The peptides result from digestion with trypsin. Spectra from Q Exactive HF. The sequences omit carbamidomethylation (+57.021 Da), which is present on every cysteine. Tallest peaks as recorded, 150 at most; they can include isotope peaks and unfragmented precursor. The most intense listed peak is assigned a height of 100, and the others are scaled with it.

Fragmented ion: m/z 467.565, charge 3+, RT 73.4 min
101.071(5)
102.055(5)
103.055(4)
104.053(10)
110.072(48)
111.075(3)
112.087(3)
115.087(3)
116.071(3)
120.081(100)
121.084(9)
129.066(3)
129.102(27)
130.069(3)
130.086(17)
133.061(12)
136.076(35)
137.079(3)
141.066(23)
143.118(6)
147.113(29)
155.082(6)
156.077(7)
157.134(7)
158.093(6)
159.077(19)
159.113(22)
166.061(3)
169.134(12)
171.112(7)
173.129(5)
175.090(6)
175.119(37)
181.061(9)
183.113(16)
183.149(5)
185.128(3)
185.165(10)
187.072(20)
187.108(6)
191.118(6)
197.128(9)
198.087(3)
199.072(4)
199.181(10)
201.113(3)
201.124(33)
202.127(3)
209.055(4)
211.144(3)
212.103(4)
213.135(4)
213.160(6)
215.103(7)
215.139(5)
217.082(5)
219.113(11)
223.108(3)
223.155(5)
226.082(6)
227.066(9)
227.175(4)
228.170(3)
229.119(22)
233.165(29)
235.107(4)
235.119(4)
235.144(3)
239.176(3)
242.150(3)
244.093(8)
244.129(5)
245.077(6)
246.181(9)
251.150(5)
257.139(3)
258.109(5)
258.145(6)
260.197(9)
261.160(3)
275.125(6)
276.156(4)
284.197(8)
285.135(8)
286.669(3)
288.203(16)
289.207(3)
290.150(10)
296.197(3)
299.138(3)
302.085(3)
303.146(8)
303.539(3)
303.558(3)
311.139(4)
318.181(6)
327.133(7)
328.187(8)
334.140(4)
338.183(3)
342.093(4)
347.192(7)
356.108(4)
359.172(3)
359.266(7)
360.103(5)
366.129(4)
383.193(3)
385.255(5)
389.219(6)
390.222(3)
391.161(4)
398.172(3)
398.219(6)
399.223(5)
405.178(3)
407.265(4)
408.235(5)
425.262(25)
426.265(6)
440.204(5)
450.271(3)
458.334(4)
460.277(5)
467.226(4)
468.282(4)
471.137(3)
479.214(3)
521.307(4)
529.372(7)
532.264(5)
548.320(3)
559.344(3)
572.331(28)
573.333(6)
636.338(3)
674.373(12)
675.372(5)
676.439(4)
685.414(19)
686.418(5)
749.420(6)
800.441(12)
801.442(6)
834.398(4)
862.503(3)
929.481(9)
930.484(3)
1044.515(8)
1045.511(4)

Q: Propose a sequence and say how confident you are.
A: LDQDEDLFHIR
Confidence: secure, 99%
Runners-up: nothing close

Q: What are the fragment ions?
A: 101.071 is imm(Q), 102.055 is imm(E), 110.072 is imm(H), 111.075 is imm(H) M+1, 112.087 is imm(R-17), 120.081 is imm(F), 121.084 is imm(F) M+1, 158.093 is y1-17, 175.119 is y1, 201.124 is a2, 202.127 is a2 M+1, 213.135 is y3^2, 229.119 is b2, 286.669 is y4^2, 288.203 is y2, 289.207 is y2 M+1, 342.093 is internal DED-18, 360.103 is internal DED, 398.219 is internal LFH, 408.235 is y3-17, 425.262 is y3, 426.265 is y3 M+1, 572.331 is y4, 573.333 is y4 M+1, 685.414 is y5, 686.418 is y5 M+1, 800.441 is y6, 801.442 is y6 M+1, 929.481 is y7, 930.484 is y7 M+1, 1044.515 is y8, 1045.511 is y8 M+1
Probable co-eluting peptide: FIDVLAEK (2+, m/z 467.77): 147.113 is y1, 261.160 is b2, 276.156 is y2, 347.192 is y3, 460.277 is y4, 559.344 is y5, 674.373 is y6